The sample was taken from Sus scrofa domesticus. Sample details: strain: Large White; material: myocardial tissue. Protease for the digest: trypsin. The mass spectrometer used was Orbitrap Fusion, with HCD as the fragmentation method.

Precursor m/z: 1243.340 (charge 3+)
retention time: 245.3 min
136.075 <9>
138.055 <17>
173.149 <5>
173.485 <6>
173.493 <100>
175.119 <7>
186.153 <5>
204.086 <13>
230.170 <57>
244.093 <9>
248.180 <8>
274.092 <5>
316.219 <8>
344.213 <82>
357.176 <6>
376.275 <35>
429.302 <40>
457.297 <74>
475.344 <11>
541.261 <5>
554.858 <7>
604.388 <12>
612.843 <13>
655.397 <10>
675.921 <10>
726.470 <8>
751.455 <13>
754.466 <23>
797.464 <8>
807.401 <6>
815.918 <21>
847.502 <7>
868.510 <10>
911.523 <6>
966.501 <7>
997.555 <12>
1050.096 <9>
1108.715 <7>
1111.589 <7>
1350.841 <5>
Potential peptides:
* (+229.16)-NIPTVNENLENYYLEVNELEK(+229.16)FEVK(+229.16) 99%
Modifications: a TMT 6/10/11-plex tag on the N-terminus, a TMT 6/10/11-plex tag on K21 and a TMT 6/10/11-plex tag on K25
Molecular formula: C161[13C]12H270N35[15N]3O52
Bond coverage: 15 of 24
Observed mass: 3726.998 Da
Order not fixed by the main ion series: P3-T4, L9-L14, E15-V16, N17-E18, L19-E20
Annotated peaks:
ion	m/z
y1	376.275
y2	475.344
y3	604.388
y4	751.455
y5	1108.715
y5²⁺	554.858
y7	1350.841
y7²⁺	675.921
y9²⁺	797.464
y11²⁺	911.523
b1	344.213
b2	457.297
b4	655.397
b5	754.466
b6	868.510
b7	997.555
b8	1111.589
a1	316.219
a2	429.302
a5	726.470
int NE	244.093
int ENL	357.176
int PTVNE	541.261
Imm-Y	136.075
whole tag	230.170